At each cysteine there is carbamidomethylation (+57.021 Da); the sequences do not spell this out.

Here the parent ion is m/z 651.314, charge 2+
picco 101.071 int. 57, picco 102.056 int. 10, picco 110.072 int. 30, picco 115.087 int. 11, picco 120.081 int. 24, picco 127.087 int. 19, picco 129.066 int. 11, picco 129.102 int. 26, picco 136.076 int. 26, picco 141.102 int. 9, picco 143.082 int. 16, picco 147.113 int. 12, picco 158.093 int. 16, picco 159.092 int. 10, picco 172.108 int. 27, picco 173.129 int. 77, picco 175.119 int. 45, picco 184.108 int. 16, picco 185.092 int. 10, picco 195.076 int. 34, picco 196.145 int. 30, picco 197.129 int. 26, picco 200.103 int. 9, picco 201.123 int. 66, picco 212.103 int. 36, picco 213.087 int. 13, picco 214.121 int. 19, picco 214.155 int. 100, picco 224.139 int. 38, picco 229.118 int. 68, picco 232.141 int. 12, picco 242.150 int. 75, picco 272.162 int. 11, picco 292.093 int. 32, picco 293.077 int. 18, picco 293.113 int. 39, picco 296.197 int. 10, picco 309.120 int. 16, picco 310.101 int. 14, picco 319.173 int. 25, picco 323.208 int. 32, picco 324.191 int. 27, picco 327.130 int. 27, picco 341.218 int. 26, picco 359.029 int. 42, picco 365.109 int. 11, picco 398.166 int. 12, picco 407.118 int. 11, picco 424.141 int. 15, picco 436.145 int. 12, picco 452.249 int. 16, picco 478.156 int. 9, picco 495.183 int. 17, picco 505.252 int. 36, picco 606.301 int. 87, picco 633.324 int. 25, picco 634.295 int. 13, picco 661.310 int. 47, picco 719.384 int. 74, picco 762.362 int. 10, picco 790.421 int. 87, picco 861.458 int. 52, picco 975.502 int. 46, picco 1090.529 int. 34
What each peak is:
158.093,y1-NH3
159.092,Imm-W
175.119,y1
184.108,a2
195.076,b2-NH3
212.103,b2
232.141,y2
309.120,b3-H2O
310.101,b3-NH3
319.173,y3
327.130,b3
398.166,int PN(deam)NA
495.183,b5-NH3
505.252,y4
606.301,y5
719.384,y6
790.421,y7
861.458,y8
975.502,y9
1090.529,y10
Match: NPN(deam)NAALTWSGR - firm
PTMs: deamidation on N3; Chemical formula: C55H84N18O19; Calculated monoisotopic mass: 1300.6160 Da; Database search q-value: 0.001; Precursor neutral mass: 1300.613 Da; Order not shown by the fragments: N1-P2

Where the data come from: Organism of origin: Methylomonas sp. Sample conditions: strain: DH-1; material: cells; medium: nitrate mineral salts medium with 20% methane. Digestion was done with trypsin. Tandem mass spectra were obtained on Q Exactive Plus by means of HCD fragmentation.